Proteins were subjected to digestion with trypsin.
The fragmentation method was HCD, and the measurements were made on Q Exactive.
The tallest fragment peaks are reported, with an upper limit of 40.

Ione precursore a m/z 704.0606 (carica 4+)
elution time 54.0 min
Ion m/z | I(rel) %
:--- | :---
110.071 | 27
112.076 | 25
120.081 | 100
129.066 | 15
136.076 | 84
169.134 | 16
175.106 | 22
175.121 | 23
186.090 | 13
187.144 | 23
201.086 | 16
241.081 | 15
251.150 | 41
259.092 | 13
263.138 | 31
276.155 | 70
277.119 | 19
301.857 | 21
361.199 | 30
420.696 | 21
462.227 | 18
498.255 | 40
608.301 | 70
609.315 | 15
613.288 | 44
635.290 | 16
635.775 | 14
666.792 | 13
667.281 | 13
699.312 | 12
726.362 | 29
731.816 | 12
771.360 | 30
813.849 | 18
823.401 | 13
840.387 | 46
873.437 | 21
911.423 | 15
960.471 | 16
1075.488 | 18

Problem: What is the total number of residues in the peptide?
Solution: 22 residues long.

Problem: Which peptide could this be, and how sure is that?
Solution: HLLEDYSAEEFEQM[Oxidation]DSFIDHWR
Assignment confidence: 0.99
Other possibilities: none

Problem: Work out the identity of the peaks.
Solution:
mz,ion
175.121,y1
361.199,y2
498.255,y3
613.288,y4
726.362,y5
873.437,y6
960.471,y7
1075.488,y8
813.849,y12²⁺
251.150,b2
608.301,b5
771.360,b6
666.792,y10-H2O²⁺
667.281,y10-NH3²⁺
731.816,y11-NH3²⁺
840.387,b7-H2O
420.696,b7-H2O²⁺
911.423,b8-H2O
201.086,internal-AE
241.081,internal-EE-H2O
259.092,internal-EE
277.119,internal-EF
110.071,imm(H)
120.081,imm(F)
136.076,imm(Y)

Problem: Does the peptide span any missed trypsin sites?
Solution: There are none.